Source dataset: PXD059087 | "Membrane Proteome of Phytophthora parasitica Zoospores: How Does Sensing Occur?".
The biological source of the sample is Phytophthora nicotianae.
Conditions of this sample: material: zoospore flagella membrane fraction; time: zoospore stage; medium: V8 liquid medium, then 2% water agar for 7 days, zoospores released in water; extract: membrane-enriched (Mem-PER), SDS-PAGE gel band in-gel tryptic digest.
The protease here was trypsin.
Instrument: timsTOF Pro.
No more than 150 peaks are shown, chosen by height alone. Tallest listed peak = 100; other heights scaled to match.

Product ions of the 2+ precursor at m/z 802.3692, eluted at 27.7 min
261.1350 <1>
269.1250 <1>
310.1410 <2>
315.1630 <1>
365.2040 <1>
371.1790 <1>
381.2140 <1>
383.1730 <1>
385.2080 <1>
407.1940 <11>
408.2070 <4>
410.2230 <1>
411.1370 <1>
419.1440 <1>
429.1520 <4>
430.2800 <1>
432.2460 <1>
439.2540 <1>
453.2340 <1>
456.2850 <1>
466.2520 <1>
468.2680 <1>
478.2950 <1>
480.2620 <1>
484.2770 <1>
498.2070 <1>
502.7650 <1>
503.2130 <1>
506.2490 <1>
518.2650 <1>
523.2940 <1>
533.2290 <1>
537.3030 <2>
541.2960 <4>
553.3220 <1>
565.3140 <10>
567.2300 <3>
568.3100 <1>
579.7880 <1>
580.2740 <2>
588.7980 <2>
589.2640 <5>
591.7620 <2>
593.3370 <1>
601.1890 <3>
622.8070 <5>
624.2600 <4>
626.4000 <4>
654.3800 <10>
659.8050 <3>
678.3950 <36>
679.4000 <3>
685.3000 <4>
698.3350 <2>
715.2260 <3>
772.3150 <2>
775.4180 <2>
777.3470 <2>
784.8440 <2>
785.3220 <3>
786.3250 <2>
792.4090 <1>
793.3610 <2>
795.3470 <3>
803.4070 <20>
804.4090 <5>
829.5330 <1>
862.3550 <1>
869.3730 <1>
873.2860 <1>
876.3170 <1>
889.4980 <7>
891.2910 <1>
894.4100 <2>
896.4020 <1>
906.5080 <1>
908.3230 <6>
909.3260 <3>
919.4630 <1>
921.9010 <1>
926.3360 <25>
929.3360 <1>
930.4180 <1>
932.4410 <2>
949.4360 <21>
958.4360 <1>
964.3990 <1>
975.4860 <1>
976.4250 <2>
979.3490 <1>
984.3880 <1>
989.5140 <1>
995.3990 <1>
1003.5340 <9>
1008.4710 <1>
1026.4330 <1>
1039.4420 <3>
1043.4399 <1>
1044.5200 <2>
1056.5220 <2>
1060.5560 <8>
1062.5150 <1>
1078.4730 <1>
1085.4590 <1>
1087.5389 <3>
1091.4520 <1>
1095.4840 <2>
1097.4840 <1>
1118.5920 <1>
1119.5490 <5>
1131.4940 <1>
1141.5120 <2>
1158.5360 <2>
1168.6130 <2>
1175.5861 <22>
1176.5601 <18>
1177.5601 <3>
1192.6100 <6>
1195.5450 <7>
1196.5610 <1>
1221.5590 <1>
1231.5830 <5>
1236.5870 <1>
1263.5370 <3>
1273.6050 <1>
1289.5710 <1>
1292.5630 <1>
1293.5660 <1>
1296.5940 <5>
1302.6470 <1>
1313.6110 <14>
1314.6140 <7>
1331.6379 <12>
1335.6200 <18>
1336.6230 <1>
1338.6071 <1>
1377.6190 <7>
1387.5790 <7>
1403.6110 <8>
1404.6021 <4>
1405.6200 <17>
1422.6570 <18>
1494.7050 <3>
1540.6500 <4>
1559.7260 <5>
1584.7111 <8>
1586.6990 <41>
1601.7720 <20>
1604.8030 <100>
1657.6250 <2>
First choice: SLNLHIPNNGDC[Carbamidomethyl]SY (very strong, 99%)
Chemical formula: C67H102N20O24S
Precursor mass error: +8.8 ppm
Backbone bonds with an ion: 10 of 13
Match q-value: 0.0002
Measured neutral mass: 1602.724 Da
Peak labels: b3 315.16, y3-H2O 411.14, y3 429.15, b5 565.31, b11-NH3++ 579.79, y5 601.19, b12-NH3++ 659.81, b6 678.40, b6 iso1 679.40, y6 715.23, prec-H2O++ 793.36, b8 889.50, y8-H2O 908.32, y8-H2O iso1 909.33, y8 926.34, b9 1003.53, b10 1060.56, b11 1175.59, y11 1289.57, b12 1335.62, b12 iso1 1336.62, y12 1403.61, b13-NH3 1405.62, b13 1422.66